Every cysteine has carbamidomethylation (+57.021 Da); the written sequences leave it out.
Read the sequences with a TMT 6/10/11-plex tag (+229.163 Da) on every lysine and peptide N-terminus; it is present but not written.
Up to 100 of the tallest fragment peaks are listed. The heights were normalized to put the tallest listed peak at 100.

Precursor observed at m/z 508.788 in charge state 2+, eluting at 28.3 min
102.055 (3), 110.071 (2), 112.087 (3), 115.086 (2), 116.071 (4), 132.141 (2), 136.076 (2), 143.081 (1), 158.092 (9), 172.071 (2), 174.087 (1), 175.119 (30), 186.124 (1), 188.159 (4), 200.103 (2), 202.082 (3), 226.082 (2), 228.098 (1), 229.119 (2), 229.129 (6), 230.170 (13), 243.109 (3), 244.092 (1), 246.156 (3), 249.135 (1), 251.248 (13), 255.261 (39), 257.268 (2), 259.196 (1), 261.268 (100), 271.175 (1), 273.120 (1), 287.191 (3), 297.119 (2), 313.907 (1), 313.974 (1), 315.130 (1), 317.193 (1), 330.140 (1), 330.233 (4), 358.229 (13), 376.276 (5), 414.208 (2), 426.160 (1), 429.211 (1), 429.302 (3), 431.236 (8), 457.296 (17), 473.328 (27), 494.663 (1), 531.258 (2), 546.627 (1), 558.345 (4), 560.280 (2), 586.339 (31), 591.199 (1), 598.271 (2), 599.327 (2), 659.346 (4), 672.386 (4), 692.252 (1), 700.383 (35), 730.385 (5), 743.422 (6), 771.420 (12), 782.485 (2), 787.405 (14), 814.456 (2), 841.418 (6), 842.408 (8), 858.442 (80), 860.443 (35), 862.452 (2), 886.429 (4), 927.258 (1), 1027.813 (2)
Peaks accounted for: 175.119 -> y1 | 246.156 -> y2 | 317.193 -> y3 | 431.236 -> y4 | 560.280 -> y5 | 659.346 -> y6 | 730.385 -> y7 | 287.191 -> b1 | 358.229 -> b2 | 457.296 -> b3 | 586.339 -> b4 | 700.383 -> b5 | 771.420 -> b6 | 158.092 -> y1-NH3 | 229.129 -> y2-NH3 | 414.208 -> y4-NH3 | 259.196 -> a1 | 330.233 -> a2 | 429.302 -> a3 | 558.345 -> a4 | 672.386 -> a5 | 743.422 -> a6 | 297.119 -> int(ENA-H2O) | 315.130 -> int(ENA) | 102.055 -> immonium E | 112.087 -> immonium R-NH3 | 230.170 -> cleaved tag
Sequence: GAVENAAR
Est. probability: 0.99
Alternatives: none close
Mods: only the fixed ones; Elemental formula: C39[13C]4H74N13[15N]O14; Calculated monoisotopic mass: 1015.5613 Da; Cleavages seen: 7 of 7; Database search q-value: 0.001; Protein: Uncharacterized protein (MGAL_10B063474, A0A8B6DMY0); Location: 238-245; Measured neutral mass: 1015.561 Da; Order not fixed by the main ion series: none

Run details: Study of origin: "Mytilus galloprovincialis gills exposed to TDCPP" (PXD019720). Sample from Mytilus galloprovincialis. The sample: run type: fraction series; material: gills; mixed conditions: control, solvent control (acetone) and TDCPP 10 µg/L at 7 and 28 days; extract: high pH reversed-phase peptide fraction; fraction: fraction 1. Cleavage enzyme: trypsin. Instrument | LTQ Orbitrap Elite.